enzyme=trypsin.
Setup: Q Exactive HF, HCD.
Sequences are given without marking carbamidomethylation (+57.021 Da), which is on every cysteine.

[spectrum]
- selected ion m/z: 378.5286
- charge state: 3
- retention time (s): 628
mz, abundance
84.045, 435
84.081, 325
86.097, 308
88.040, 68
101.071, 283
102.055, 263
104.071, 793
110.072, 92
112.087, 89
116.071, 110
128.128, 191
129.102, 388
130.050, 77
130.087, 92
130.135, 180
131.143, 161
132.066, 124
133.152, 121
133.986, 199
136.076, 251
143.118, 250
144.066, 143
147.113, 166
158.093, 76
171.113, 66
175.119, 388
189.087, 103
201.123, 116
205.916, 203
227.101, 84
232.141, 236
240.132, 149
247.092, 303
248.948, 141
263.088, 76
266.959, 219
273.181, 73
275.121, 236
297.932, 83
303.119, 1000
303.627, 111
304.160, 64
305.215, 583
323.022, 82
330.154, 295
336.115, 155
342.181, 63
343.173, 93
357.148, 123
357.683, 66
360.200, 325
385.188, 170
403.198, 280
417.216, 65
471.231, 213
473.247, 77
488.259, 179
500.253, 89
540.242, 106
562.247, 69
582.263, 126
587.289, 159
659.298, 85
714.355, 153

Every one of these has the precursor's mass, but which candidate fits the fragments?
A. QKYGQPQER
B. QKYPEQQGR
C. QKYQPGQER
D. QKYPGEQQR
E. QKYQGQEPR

B, sequence QKYPEQQGR.

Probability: 0.99
Explained peaks: E-H2O immonium = 84.045, K-NH3 immonium = 84.081, a1 = 101.071, E immonium = 102.055, R-NH3 immonium = 112.087, Y immonium = 136.076, y1-NH3 = 158.093, y1 = 175.119, y2 = 232.141, b2-NH3 = 240.132, y3-NH3 = 343.173, y6²⁺ = 357.683, y3 = 360.200, b3-NH3 = 403.198, y4-NH3 = 471.231, y4 = 488.259, b4-NH3 = 500.253, PEQQG internal = 540.242, y6 = 714.355